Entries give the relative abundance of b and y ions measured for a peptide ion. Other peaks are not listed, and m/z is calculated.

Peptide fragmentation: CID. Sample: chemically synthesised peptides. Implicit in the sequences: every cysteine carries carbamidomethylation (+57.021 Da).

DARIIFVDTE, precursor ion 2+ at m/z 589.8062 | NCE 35
249.11; 8.0 = y2+
343.17; 2.0 = b3+
364.14; 35.0 = y3+
456.26; 5.0 = b4+
463.20; 12.0 = y4+
465.76; 2.0 = b8++
516.28; 40.0 = b9++
532.29; 3.0 = y9++
569.34; 41.0 = b5+
610.27; 31.0 = y5+
716.41; 22.0 = b6+
723.36; 4.0 = y6+
815.48; 100.0 = b7+
836.44; 2.0 = y7+
930.50; 18.0 = b8+
1031.55; 14.0 = b9+

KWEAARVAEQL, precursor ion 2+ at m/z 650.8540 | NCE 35
315.18; 17.0 = b2+
358.21; 2.0 = y6++
393.73; 1.0 = y7++
421.24; 1.0 = b7++
444.22; 13.0 = b3+
456.76; 3.0 = b8++
460.24; 2.0 = y4+
493.77; 2.0 = y9++
515.26; 15.0 = b4+
521.28; 2.0 = b9++
559.31; 2.0 = y5+
586.30; 31.0 = b5+
715.41; 59.0 = y6+
786.45; 58.0 = y7+
857.48; 87.0 = y8+
986.53; 100.0 = y9+
1172.61; 88.0 = y10+

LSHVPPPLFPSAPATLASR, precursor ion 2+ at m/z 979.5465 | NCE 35
338.18; 4.0 = b3+
437.25; 14.0 = b4+
664.37; 1.0 = y13++
712.90; 3.0 = y14++
715.41; 3.0 = y7+
761.42; 100.0 = y15++
810.96; 4.0 = y16++
879.49; 3.0 = y17++
970.53; 11.0 = y10+
988.56; 1.0 = b9+
1117.60; 3.0 = y11+
1327.74; 2.0 = y13+
1424.79; 3.0 = y14+
1521.84; 54.0 = y15+

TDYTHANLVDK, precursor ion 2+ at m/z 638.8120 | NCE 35
217.08; 4.0 = b2+
262.14; 16.0 = y2+
361.21; 7.0 = y3+
380.15; 7.0 = b3+
398.72; 24.0 = y7++
402.17; 2.0 = b7++
449.24; 14.0 = y8++
474.29; 6.0 = y4+
481.19; 6.0 = b4+
508.25; 1.0 = b9++
530.77; 100.0 = y9++
588.34; 36.0 = y5+
618.25; 12.0 = b5+
659.37; 45.0 = y6+
689.29; 13.0 = b6+
796.43; 61.0 = y7+
803.33; 7.0 = b7+
897.48; 38.0 = y8+
916.42; 17.0 = b8+
1015.48; 28.0 = b9+
1060.54; 12.0 = y9+
1130.51; 21.0 = b10+

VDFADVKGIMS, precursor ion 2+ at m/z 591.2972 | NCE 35
215.10; 11.7 = b2+
237.09; 28.3 = y2+
362.17; 15.0 = b3+
388.20; 1.7 = b7++
407.20; 6.7 = y4+
433.21; 18.3 = b4+
473.26; 6.7 = b9++
484.25; 38.3 = y9++
535.29; 43.3 = y5+
538.78; 83.3 = b10++
541.76; 5.0 = y10++
548.24; 30.0 = b5+
634.36; 28.3 = y6+
647.30; 41.7 = b6+
749.39; 61.7 = y7+
775.40; 11.7 = b7+
820.42; 40.0 = y8+
832.42; 3.3 = b8+
945.50; 100.0 = b9+
967.49; 48.3 = y9+
1076.54; 28.3 = b10+
1082.52; 6.7 = y10+

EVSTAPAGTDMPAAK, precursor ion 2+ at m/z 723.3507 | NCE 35
386.24; 5.0 = y4+
479.74; 5.0 = y10++
488.24; 13.0 = b5+
515.26; 3.0 = y11++
517.28; 2.0 = y5+
609.30; 8.0 = y13++
632.31; 2.0 = y6+
656.33; 2.0 = b7+
733.35; 2.0 = y7+
790.38; 6.0 = y8+
861.41; 2.0 = y9+
958.47; 100.0 = y10+
1029.50; 7.0 = y11+
1060.46; 3.0 = b11+
1130.55; 3.0 = y12+
1217.58; 4.0 = y13+
1299.59; 2.0 = b14+

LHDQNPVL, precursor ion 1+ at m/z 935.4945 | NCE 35
328.22; 7.0 = y3+
366.18; 7.0 = b3+
442.27; 4.0 = y4+
494.24; 12.0 = b4+
570.32; 4.0 = y5+
608.28; 100.0 = b5+
685.35; 5.0 = y6+
705.33; 11.0 = b6+
804.40; 80.0 = b7+
822.41; 8.0 = y7+

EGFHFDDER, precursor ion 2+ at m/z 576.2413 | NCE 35
175.12; 9.0 = y1+
304.16; 100.0 = y2+
409.68; 33.0 = y6++
419.19; 11.0 = y3+
471.20; 10.0 = b4+
483.21; 11.0 = y7++
511.72; 33.0 = y8++
534.22; 20.0 = y4+
618.27; 6.0 = b5+
681.28; 43.0 = y5+
733.29; 6.0 = b6+
818.34; 10.0 = y6+
848.32; 61.0 = b7+
977.36; 8.0 = b8+